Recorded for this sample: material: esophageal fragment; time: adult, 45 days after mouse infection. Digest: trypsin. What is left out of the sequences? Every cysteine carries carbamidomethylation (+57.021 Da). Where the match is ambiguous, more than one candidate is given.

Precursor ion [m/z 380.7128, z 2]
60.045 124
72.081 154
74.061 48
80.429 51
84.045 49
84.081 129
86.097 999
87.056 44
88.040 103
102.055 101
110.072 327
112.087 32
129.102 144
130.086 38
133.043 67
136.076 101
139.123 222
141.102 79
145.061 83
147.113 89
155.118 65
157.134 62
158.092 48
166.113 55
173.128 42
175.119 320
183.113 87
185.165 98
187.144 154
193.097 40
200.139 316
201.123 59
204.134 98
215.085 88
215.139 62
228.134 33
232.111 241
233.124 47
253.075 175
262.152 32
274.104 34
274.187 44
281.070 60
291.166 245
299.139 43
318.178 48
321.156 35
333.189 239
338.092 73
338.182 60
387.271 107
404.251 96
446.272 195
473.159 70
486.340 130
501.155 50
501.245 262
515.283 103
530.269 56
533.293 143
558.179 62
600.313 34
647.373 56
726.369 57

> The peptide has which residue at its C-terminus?
K, that is, lysine.

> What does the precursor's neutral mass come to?
The expression (m/z − 1.00728) × 2 evaluates to 759.411 Da.

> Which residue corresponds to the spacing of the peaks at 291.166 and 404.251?
The distance between the peaks is 113.085, which fits the residue mass of leucine or isoleucine (L/I), 113.084.

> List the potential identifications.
{"NIEISGK": "98%"}

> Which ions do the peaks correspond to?
147.113: y1, 204.134: y2, 291.166: y3, 404.251: y4, 533.293: y5, 228.134: b2, 129.102: y1-H2O, 130.086: y1-NH3, 515.283: y5-H2O, 87.056: a1, 200.139: a2, 60.045: immonium S, 84.045: immonium E-H2O, 84.081: immonium K-NH3, 86.097: immonium L/I, 102.055: immonium E

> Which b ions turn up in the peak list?
b2.

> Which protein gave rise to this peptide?
Fer-1-related (A0A5K4EP01), residues 16 to 22 (shared; other genes: 4).

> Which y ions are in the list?
y1, y2, y3, y4 and y5.